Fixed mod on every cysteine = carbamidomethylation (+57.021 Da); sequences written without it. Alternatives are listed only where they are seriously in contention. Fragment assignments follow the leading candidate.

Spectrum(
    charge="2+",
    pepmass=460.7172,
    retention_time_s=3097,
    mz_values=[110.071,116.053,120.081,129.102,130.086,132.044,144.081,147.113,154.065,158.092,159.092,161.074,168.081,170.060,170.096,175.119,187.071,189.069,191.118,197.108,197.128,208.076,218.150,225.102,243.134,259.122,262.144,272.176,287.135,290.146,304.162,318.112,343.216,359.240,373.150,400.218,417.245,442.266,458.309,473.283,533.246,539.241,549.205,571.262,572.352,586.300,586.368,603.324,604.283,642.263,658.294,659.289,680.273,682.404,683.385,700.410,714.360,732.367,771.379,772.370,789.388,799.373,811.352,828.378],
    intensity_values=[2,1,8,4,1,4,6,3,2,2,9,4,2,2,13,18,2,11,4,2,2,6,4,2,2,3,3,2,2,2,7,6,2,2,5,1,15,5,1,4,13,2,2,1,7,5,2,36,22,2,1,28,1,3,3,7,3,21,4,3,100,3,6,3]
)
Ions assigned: y1 = 175.119 | y2 = 304.162 | y3 = 417.245 | y4 = 603.324 | y5 = 732.367 | y6 = 789.388 | b2 = 189.069 | b3 = 318.112 | y1-NH3 = 158.092 | y2-NH3 = 287.135 | y3-NH3 = 400.218 | y4-NH3 = 586.300 | y5-H2O = 714.360 | y6-H2O = 771.379 | a2 = 161.074 | internal GE = 187.071 | internal IE = 243.134 | internal GEW = 373.150 | imm W = 159.092
Best hit: MGEWIER
Probability: 99%
Modified residues: none | Formula: C40H61N11O12S | Calculated monoisotopic mass: 919.4222 Da | Error: -2.5 ppm | Intensity explained: 56% | Backbone bonds with an ion: 6 of 6

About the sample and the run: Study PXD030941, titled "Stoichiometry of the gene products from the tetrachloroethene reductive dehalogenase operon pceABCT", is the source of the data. The enzyme used for digestion was trypsin. The measurements were made on Orbitrap Exploris 480.